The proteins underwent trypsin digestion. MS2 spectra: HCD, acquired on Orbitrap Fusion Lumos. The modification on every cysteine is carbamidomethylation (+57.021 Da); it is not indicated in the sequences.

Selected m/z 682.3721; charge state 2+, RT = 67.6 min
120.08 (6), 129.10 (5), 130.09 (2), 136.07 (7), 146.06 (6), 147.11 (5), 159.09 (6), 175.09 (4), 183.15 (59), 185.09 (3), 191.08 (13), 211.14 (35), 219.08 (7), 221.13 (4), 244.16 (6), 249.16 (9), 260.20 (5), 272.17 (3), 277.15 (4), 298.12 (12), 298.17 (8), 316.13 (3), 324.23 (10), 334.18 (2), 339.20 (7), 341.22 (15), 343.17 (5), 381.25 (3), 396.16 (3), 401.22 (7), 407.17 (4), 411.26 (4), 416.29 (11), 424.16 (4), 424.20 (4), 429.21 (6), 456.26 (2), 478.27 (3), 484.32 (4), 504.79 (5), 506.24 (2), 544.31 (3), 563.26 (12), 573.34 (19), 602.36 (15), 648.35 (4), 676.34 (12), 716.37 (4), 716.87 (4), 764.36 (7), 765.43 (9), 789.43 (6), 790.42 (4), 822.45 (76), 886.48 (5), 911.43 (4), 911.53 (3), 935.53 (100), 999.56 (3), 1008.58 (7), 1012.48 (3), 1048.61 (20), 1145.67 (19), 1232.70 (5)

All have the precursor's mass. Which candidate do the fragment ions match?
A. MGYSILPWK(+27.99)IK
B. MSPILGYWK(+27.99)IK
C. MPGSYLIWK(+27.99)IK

The answer is B, MSPILGYWK(+27.99)IK.

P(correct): 90%
Peak assignments: 147.11 (y1) | 260.20 (y2) | 416.29 (y3) | 602.36 (y4) | 765.43 (y5) | 822.45 (y6) | 935.53 (y7) | 1048.61 (y8) | 1145.67 (y9) | 573.34 (y9++) | 1232.70 (y10) | 219.08 (b2) | 316.13 (b3) | 429.21 (b4) | 129.10 (y1-H2O) | 130.09 (y1-NH3) | 298.12 (b3-H2O) | 191.08 (a2) | 401.22 (a4) | 183.15 (int. PI-CO) | 185.09 (int. SP) | 211.14 (int. PI) | 298.17 (int. SPI) | 324.23 (int. PIL) | 334.18 (int. LGY) | 343.17 (int. WK(+27.99)) | 381.25 (int. PILG) | 407.17 (int. GYW) | 411.26 (int. SPIL) | 456.26 (int. WK(+27.99)I) | 506.24 (int. YWK(+27.99)) | 544.31 (int. PILGY) | 563.26 (int. GYWK(+27.99)) | 136.07 (immonium Y) | 159.09 (immonium W)